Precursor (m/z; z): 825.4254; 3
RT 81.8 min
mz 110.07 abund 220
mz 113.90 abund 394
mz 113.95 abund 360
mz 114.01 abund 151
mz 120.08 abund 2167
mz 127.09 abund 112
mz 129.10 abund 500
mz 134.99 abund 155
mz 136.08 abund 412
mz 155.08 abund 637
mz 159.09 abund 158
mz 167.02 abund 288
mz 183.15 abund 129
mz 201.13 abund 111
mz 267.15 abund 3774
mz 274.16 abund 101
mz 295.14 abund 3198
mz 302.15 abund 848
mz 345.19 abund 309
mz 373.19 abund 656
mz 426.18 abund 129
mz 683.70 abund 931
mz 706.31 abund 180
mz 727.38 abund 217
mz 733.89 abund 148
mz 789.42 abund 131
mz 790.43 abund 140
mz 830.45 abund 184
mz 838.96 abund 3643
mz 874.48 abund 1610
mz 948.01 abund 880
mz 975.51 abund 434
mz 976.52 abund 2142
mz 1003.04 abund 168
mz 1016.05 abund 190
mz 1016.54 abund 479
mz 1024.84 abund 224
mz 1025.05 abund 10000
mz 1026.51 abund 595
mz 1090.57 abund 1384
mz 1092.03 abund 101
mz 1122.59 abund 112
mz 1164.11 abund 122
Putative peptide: FFMPGFAPLTSRGSQQYRALTV, 90%
PTMs: none; Formula: C114H172N30O30S; Calculated monoisotopic mass: 2473.2576 Da; Precursor error: -1.3 ppm; Share of listed intensity explained: 88%; Backbone bonds with an ion: 10 of 21; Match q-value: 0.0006; Precursor neutral mass: 2473.254 Da; Order taken from the database: T10-R12, G13-V22
Identified fragments:
1025.05: y19^2
267.15: a2
838.96: y15^2
295.14: b2
120.08: immonium F
976.52: y18^2
874.48: y16^2
1090.57: y20^2
683.70: y19^3
948.01: y17^2
302.15: internal PGF
373.19: internal PGFA
155.08: internal PG
1016.54: y19-17^2
136.08: immonium Y
727.38: y20^3
1016.05: y19-18^2
830.45: y15-17^2
733.89: y13^2
790.43: y14^2
426.18: b3
1164.11: y21^2
1122.59: y10
127.09: internal PG-28
201.13: y2-18

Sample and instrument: The study covers Escherichia coli and Homo sapiens. Sample conditions: strain: A549; material: cells. Undigested sample; no protease applied. Which instrument and fragmentation? Orbitrap Exploris 480 and HCD.